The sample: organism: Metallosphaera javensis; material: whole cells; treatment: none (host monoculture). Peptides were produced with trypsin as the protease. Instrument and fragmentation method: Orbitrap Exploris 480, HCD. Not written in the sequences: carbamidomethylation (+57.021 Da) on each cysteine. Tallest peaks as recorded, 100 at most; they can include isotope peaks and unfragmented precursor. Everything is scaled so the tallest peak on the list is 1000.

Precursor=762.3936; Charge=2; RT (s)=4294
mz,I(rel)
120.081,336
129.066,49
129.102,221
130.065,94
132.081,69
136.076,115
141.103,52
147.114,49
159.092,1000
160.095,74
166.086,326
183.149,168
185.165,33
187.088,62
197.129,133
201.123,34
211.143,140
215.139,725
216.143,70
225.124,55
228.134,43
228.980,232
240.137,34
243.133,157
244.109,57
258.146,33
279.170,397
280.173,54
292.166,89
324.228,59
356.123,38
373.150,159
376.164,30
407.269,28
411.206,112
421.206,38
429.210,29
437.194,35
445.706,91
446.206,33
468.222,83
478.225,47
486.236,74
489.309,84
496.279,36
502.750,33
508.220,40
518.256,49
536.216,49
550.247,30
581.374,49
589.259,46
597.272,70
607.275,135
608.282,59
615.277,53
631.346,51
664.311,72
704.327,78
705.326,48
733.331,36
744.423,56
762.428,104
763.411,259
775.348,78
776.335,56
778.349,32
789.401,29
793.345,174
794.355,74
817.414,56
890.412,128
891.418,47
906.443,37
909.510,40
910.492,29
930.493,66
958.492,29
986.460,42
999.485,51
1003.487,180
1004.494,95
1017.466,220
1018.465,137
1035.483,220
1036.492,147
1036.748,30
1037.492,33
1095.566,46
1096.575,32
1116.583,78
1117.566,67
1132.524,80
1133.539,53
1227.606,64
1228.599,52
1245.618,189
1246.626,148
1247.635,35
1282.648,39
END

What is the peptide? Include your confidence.
EIWGEYKEPIIF
Assignment confidence: 99%
Other possibilities: none found

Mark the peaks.
159.092 → W immonium
215.139 → a2
279.170 → y2
120.081 → F immonium
166.086 → y1
1017.466 → b8-H2O
1035.483 → b8
1245.618 → b10
183.149 → internal-PI-CO
373.150 → internal-WGE
243.133 → b2
1246.626 → b10 isotope
1036.492 → b8 isotope
211.143 → internal-PI
1018.465 → b8-H2O isotope
136.076 → Y immonium
411.206 → b3-H2O
292.166 → internal-YK
489.309 → y4
468.222 → b4-H2O
1132.524 → b9
160.095 → W immonium isotope
486.236 → b4
597.272 → b5-H2O
216.143 → a2 isotope
1227.606 → b10-H2O
324.228 → internal-PII
244.109 → internal-WG
225.124 → b2-H2O
280.173 → y2 isotope
615.277 → b5
1228.599 → b10-H2O isotope
536.216 → internal-WGEY
1095.566 → y9
909.510 → y7
421.206 → internal-EYK
906.443 → b7
1247.635 → b10 2nd isotope
240.137 → internal-KE-H2O
1037.492 → b8 2nd isotope
258.146 → internal-KE
778.349 → b6
1096.575 → y9 isotope
429.210 → b3

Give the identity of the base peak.
m/z 159.092, ion W immonium, the immonium ion of tryptophan.

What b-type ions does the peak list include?
b2, b3, b4, b5, b6, b7, b8, b9 and b10.

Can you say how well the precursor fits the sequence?
Against the calculated m/z of 762.3927, the error is +1.2 ppm.

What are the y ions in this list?
y1, y2, y4, y7 and y9.